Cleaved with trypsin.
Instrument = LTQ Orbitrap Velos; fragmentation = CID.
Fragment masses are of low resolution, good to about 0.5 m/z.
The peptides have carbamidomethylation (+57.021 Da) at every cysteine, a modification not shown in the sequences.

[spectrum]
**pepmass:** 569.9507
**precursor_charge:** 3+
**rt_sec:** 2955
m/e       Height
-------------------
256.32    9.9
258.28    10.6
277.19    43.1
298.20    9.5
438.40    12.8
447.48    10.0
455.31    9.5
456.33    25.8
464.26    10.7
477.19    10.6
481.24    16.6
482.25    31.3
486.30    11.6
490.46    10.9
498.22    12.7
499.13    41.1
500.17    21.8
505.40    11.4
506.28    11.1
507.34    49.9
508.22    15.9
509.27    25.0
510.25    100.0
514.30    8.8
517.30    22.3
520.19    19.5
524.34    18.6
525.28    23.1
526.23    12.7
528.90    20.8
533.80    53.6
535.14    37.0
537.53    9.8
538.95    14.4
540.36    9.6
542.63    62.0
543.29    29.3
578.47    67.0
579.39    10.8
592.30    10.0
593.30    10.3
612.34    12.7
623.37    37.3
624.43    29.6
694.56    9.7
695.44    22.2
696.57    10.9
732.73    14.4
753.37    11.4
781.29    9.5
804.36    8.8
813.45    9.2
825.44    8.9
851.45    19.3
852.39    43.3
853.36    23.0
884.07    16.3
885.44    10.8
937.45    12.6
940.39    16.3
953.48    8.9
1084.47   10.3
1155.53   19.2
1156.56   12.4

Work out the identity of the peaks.
y5++ = 277.19, y2 = 298.20, y4 = 456.33, a5 = 482.25, b10-H2O++ = 498.22, b10++ = 507.34, b5 = 510.25, b11-H2O++ = 533.80, b11++ = 542.63, b12++ = 578.47, b6-H2O = 593.30, y6 = 624.43, y7 = 695.44, y7 13C = 696.57, y15++ or b16-H2O++ = 753.37, b8 = 813.45, b11 = 1084.47, b12 = 1155.53, b12 13C = 1156.56

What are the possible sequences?
1. AMIGHTDSAEAAPGTIR[+10.0083] (99%)